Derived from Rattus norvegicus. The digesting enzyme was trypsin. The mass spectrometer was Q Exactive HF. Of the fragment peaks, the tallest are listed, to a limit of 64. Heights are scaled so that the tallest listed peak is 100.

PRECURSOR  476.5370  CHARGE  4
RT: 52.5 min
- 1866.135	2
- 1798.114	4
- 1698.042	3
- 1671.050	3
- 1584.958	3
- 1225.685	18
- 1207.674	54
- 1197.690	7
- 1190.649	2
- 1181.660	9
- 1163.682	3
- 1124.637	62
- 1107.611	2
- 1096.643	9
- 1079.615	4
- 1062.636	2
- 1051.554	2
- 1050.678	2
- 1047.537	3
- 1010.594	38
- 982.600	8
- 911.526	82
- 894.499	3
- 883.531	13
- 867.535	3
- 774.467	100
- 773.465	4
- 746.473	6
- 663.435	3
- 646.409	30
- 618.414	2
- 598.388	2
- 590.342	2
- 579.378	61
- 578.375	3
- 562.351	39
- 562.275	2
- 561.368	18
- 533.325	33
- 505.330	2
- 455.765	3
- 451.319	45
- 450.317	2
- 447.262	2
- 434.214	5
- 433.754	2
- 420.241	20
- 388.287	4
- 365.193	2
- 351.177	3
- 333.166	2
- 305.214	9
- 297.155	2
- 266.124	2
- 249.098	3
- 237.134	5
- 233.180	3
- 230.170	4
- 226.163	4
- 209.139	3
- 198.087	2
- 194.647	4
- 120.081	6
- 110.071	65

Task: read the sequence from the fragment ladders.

The precursor at m/z 476.5370, charge 4+, has a neutral mass of 1902.119 Da.

Beginning at a proton (1.007), read the b ions from the N-terminus:
b1 420.241: +419.234 = D with the terminal +304.21
b2 533.325: +113.084 = L/I
b3 646.409: +113.084 = L/I
b4 774.467: +128.058 = Q
b5 911.526: +137.059 = H
b6 1010.594: +99.068 = V
b7 1124.637: +114.043 = N
b8 1225.685: +101.048 = T
From the final b ion to the whole peptide (MH+ minus water): 659.43 = unidentified residues

Sequence with mass gaps: [+304.2071]-DLLQHVNT<659.43>. L stands for leucine or isoleucine, which have the same mass.

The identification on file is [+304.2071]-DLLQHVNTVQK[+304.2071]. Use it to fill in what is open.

Gap 659.43 -> VQK[+304.2071] (659.429)
The peptide's calculated mass is 1902.118 Da.

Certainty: 99%
Fragment assignments: 451.32 = y1, 226.16 = y1²⁺, 579.38 = y2, 420.24 = b1, 533.33 = b2, 646.41 = b3, 774.47 = b4, 911.53 = b5, 1010.59 = b6, 1124.64 = b7, 1225.69 = b8, 561.37 = y2-H2O, 562.35 = y2-NH3, 894.50 = b5-NH3, 447.26 = b5-H2O²⁺, 1107.61 = b7-NH3, 1207.67 = b8-H2O, 505.33 = a2, 618.41 = a3, 746.47 = a4, 883.53 = a5, 982.60 = a6, 1096.64 = a7, 1197.69 = a8, 209.14 = int(HV-CO), 237.13 = int(HV), 266.12 = int(QH), 351.18 = int(HVN), 365.19 = int(QHV), 110.07 = imm. H, 305.21 = whole tag